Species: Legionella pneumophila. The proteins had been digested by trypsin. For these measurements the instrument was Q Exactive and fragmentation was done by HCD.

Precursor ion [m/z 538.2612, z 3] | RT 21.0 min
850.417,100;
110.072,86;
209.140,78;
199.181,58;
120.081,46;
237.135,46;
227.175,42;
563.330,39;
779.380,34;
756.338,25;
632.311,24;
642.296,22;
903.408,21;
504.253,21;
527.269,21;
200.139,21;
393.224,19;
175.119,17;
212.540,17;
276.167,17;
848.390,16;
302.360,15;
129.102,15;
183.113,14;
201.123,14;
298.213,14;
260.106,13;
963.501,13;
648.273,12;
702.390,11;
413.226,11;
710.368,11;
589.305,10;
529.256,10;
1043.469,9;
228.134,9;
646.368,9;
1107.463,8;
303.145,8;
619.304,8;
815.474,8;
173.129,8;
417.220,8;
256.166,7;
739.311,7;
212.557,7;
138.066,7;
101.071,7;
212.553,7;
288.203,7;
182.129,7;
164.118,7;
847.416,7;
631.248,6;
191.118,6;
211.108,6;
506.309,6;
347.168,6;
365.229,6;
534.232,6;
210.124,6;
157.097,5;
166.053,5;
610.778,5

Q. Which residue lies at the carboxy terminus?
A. R (arginine).

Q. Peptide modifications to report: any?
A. Yes, it bears oxidation on M7.

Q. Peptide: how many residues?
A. 14 residues in total.

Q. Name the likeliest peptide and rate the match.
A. HVGVLGM(ox)FNDNHTR (99%)

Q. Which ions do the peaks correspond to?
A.
m/z 110.072: immonium H
m/z 120.081: immonium F
m/z 129.102: int VG-CO
m/z 157.097: int VG
m/z 175.119: y1
m/z 209.140: a2
m/z 237.135: b2
m/z 256.166: int VGV
m/z 276.167: y2
m/z 365.229: a4
m/z 393.224: b4
m/z 413.226: y3
m/z 506.309: b5
m/z 527.269: y4
m/z 563.330: b6
m/z 610.778: y10^2
m/z 642.296: y5
m/z 646.368: b7-CH4SO
m/z 710.368: b7
m/z 739.311: y6-NH3
m/z 756.338: y6
m/z 903.408: y7
m/z 1043.469: y9-CH4SO
m/z 1107.463: y9

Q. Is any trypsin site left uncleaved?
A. Missed cleavages: none.

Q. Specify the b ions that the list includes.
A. b2, b4, b5, b6 and b7.